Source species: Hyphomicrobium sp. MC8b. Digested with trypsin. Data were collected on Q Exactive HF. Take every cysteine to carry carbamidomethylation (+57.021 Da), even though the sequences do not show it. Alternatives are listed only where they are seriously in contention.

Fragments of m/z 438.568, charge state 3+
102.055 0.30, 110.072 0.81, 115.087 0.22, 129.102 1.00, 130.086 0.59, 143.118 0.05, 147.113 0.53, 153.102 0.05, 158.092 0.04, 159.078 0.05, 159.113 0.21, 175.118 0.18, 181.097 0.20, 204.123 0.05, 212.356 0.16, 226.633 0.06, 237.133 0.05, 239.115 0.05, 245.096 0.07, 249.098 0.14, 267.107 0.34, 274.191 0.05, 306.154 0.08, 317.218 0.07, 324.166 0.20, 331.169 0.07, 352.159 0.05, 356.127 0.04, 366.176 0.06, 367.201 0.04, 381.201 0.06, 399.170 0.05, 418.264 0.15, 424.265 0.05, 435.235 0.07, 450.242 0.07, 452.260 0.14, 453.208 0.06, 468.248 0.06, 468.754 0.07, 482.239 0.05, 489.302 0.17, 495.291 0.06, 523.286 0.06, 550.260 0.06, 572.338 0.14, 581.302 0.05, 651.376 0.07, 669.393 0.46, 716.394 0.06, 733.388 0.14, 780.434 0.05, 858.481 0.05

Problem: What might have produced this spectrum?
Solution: {"KSVHEPM[+15.9949]ATGLK": "99%"}

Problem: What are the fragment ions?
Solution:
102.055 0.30 imm(E), 110.072 0.81 imm(H), 115.087 0.22 ?, 129.102 1.00 y1-H2O, 130.086 0.59 y1-NH3, 143.118 0.05 ?, 147.113 0.53 y1, 153.102 0.05 ?, 158.092 0.04 ?, 159.078 0.05 ?, 159.113 0.21 y3++, 175.118 0.18 ?, 181.097 0.20 ?, 204.123 0.05 ?, 212.356 0.16 ?, 226.633 0.06 b4++, 237.133 0.05 ?, 239.115 0.05 ?, 245.096 0.07 ?, 249.098 0.14 ?, 267.107 0.34 ?, 274.191 0.05 ?, 306.154 0.08 int. SVH-H2O, 317.218 0.07 y3, 324.166 0.20 int. SVH, 331.169 0.07 b6-NH3++, 352.159 0.05 ?, 356.127 0.04 ?, 366.176 0.06 int. VHE, 367.201 0.04 y7++, 381.201 0.06 ?, 399.170 0.05 ?, 418.264 0.15 y4, 424.265 0.05 a4, 435.235 0.07 b4-NH3, 450.242 0.07 ?, 452.260 0.14 b4, 453.208 0.06 int. SVHE, 468.248 0.06 ?, 468.754 0.07 ?, 482.239 0.05 ?, 489.302 0.17 y5, 495.291 0.06 ?, 523.286 0.06 ?, 550.260 0.06 ?, 572.338 0.14 y6-CH4SO, 581.302 0.05 b5, 651.376 0.07 ?, 669.393 0.46 y7-CH4SO, 716.394 0.06 ?, 733.388 0.14 y7, 780.434 0.05 ?, 858.481 0.05 ?

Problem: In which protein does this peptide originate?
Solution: ATP synthase subunit alpha (atpA, A0A1I7NTI0, Hyphomicrobium facile), residues 140 to 151 (other genes whose proteins hold it: 1).

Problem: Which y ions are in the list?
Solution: y1, y3, y4, y5 and y7.

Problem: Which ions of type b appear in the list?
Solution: b4 and b5.